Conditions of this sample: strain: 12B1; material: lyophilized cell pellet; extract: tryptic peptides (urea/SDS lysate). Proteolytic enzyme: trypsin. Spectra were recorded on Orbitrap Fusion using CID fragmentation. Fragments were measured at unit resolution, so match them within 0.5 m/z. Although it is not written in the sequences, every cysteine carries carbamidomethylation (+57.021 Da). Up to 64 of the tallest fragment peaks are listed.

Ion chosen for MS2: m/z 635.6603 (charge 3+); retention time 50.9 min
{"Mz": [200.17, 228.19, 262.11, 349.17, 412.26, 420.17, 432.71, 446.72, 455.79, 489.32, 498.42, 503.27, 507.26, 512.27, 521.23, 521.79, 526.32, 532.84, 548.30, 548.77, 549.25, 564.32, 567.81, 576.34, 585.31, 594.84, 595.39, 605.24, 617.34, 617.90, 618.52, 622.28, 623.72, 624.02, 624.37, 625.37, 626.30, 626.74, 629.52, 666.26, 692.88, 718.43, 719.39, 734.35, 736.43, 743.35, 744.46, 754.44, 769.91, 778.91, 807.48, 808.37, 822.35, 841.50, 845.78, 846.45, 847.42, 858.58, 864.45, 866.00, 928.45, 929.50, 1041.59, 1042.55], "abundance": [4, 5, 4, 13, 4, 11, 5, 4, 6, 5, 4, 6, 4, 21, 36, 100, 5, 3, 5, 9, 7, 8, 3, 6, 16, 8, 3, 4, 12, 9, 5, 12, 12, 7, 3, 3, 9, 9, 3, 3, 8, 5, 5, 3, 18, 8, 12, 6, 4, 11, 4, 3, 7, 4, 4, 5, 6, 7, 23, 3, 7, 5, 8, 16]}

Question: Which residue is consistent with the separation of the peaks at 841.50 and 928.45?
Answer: The gap equals 86.95 and corresponds to serine (S), which has a residue mass of 87.03.

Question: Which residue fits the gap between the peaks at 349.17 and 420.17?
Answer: It works out to 71.00, which fits alanine (A) (residue mass 71.04).

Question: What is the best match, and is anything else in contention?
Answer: QRVEAGLSSLQNTTASSR (0.98)

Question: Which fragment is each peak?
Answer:
  521.23 y(5)
  864.45 y(8)
  512.27 b(10)-H2O^2
  736.43 y(7) or b(7)-H2O
  585.31 b(11)^2
  349.17 y(3)
  622.28 y(6)
  623.72 y(12)-H2O^2
  420.17 y(4)
  778.91 b(15)^2
  692.88 b(13)^2
  1041.59 b(10)
  743.35 b(14)^2
  928.45 b(9)
  754.44 b(7)
  503.27 y(5)-H2O
  847.42 y(8)-NH3
  718.43 y(7)-H2O
  489.32 y(9)^2
  432.71 y(8)^2
  846.45 y(8)-H2O
  605.24 y(6)-NH3
  262.11 y(2)
  841.50 b(8)
  532.84 y(10)^2
  866.00 b(17)^2

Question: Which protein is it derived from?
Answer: Crinkler (CRN) family protein (AB1Y20_007406, A0AB34IUX1), residues 116 to 133 (other genes whose proteins hold it: 2).

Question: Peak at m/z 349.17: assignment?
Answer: m/z 349.17 is assigned as y(3), that is, the last 3 residues (SSR), charge 1+.

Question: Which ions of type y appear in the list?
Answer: y2, y3, y4, y5, y6, y8, y9 and y10.